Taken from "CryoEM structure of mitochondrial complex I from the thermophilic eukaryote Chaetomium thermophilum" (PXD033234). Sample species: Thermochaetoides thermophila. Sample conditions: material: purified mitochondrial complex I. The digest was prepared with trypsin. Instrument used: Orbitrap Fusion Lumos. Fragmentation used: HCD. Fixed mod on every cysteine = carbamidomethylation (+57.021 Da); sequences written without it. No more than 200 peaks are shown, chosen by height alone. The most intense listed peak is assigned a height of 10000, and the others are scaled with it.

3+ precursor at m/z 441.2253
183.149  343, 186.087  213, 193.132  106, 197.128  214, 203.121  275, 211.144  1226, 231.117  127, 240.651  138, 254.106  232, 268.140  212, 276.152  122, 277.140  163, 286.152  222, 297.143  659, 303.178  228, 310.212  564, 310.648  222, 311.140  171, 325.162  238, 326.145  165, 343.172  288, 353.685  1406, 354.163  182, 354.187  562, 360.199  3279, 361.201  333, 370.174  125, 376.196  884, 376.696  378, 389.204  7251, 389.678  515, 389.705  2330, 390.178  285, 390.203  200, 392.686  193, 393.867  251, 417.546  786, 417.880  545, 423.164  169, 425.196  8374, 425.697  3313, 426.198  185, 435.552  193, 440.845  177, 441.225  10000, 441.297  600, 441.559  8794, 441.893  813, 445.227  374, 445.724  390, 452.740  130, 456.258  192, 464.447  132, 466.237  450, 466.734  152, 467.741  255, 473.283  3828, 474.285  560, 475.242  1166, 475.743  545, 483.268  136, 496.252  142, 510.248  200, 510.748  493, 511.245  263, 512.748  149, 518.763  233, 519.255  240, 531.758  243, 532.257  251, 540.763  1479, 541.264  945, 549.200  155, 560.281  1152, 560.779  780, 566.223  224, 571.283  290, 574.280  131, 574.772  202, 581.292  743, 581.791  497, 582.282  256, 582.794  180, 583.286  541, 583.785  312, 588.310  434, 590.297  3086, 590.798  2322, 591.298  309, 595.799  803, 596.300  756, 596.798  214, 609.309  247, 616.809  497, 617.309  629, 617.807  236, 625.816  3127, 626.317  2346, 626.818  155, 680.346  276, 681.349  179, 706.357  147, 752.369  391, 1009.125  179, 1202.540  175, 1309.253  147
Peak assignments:
mz,ion
303.178,y2+ +QR
360.199,y3+ +G
473.283,y4+ +L
370.174,y6++ +LD[Cation:Ca]
475.242,y8++ +PL
540.763,y9++ +M
590.297,y10++ +V
393.867,y10+++
625.816,y11++ +A
417.546,y11+++
286.152,y2-NH3+
343.172,y3-NH3+
456.258,y4-NH3+
466.237,y8-H2O++
531.758,y9-H2O++
581.292,y10-H2O++
616.809,y11-H2O++
435.552,precursor-NH3+++
441.225,precursor+++
361.201,y3+ M+1
417.880,y11+++ M+1
441.559,precursor+++ M+1
441.893,precursor+++ M+2
474.285,y4+ M+1
475.743,y8++ M+1
532.257,y9-H2O++ M+1
541.264,y9++ M+1
581.791,y10-H2O++ M+1
590.798,y10++ M+1
591.298,y10++ M+2
617.309,y11-H2O++ M+1
617.807,y11-H2O++ M+2
626.317,y11++ M+1
626.818,y11++ M+2
Call: AAVMPLLDLGQR + a calcium ion in place of two protons (+37.947 Da) (site open)
Confidence: 90%
Other possibilities: none found
Observed mass: 1320.654 Da